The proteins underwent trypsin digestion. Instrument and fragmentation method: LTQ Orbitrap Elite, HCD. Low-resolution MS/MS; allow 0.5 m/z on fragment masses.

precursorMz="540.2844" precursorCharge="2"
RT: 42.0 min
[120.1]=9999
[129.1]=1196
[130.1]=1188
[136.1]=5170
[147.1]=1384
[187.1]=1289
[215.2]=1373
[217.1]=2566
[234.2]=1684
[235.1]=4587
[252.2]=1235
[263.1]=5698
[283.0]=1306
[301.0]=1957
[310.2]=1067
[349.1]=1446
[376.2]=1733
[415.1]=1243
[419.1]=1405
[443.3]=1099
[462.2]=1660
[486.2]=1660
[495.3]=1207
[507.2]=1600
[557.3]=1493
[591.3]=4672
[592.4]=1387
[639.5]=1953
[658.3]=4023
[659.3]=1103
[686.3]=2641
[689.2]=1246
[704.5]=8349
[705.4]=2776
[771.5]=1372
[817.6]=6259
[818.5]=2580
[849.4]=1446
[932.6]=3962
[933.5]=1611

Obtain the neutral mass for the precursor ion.
1078.554 Da, the result of (m/z minus 1.00728) times 2.

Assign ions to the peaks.
147.1 y1 +K, 234.2 y2 +S, 462.2 y4 +EV, 591.3 y5 +E, 704.5 y6 +L, 817.6 y7 +I, 932.6 y8 +D, 263.1 b2 +FD, 376.2 b3 +I, 129.1 y1-H2O, 217.1 y2-NH3, 235.1 a2, 592.4 y5 iso1, 705.4 y6 iso1, 818.5 y7 iso1

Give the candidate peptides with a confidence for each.
FDILEEVSK - high

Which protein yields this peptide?
Fructose-bisphosphate aldolase (Ccel_2222, B8I4R0, Ruminiclostridium cellulolyticum), residues 195 to 203.

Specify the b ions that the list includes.
b2 and b3.